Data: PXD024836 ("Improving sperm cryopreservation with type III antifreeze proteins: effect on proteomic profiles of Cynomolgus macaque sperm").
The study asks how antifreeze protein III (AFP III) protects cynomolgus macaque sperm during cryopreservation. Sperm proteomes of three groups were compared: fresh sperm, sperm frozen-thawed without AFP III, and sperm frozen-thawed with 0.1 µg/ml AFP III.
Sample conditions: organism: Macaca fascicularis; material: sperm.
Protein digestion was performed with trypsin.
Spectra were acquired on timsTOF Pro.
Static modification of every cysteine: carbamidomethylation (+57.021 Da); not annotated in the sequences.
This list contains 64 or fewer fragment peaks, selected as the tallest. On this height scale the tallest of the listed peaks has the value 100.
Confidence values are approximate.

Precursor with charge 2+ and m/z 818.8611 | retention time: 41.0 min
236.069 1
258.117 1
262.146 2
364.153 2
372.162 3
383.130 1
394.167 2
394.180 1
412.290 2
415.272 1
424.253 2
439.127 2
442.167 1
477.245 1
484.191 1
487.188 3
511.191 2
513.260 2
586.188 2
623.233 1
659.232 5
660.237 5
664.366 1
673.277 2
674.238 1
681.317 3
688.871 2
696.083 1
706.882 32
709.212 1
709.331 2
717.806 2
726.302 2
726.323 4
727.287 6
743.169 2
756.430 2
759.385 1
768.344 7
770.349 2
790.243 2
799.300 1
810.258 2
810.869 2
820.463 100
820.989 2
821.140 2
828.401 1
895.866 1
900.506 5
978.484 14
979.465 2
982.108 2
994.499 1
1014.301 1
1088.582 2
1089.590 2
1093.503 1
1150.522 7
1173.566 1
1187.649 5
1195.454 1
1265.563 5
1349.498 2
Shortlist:
  NAWDGDPLSSSLSCK: high
Formula: C68H105N19O26S
Precursor mass error: -7.5 ppm
Share of listed intensity explained: 19%
Neutral mass: 1635.708 Da
Stretches of unproven order: N1-A2, P7-L8, S10-L12, S13-K15
Fragment matches: y3 +SCK (394.180), y6 +SSL (681.317), y7 +S (768.344), y9 +PL (978.484), y10 +D (1093.503), y11 +G (1150.522), y12 +D (1265.563), y13^2+ +W (726.323), b3 +NAW (372.162), b4 +D (487.188), b6 +GD (659.232), y13-NH3^2+ (717.806)